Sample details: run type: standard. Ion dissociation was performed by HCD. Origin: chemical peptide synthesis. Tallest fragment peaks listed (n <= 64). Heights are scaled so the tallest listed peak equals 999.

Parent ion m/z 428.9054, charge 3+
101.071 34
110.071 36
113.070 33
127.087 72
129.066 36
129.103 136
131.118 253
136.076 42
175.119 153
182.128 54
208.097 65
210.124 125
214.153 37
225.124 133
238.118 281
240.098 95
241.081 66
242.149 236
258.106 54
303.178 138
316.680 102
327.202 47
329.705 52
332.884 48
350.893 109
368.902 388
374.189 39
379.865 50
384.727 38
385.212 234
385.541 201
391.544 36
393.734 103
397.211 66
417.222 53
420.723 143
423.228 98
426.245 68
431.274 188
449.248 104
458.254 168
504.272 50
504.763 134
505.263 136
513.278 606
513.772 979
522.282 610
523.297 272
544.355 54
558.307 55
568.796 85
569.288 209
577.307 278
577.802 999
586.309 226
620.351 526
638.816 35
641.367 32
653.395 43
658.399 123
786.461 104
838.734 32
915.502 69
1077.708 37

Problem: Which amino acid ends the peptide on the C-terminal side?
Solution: Arginine, i.e. R.

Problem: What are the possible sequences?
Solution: LQQEQNLKQR (secure)

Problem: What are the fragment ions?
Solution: 175.119 y1, 303.178 y2, 431.274 y3, 544.355 y4, 658.399 y5, 329.705 y5²⁺, 786.461 y6, 393.734 y6²⁺, 915.502 y7, 458.254 y7²⁺, 522.282 y8²⁺, 586.309 y9²⁺, 242.149 b2, 641.367 y5-NH3, 449.248 y7-H2O²⁺, 513.278 y8-H2O²⁺, 513.772 y8-NH3²⁺, 577.307 y9-H2O²⁺, 577.802 y9-NH3²⁺, 225.124 b2-NH3, 214.153 a2, 423.228 p-NH3³⁺, 101.071 Q immonium

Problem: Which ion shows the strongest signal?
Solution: At m/z 577.802 the ion is y9-NH3²⁺, which denotes the last 9 residues (QQEQNLKQR), charge 2+ after loss of ammonia.

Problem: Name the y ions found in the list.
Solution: y1, y2, y3, y4, y5, y6, y7, y8 and y9.

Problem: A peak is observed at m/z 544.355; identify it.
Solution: The ion y4 accounts for m/z 544.355: the last 4 residues (LKQR), charge 1+.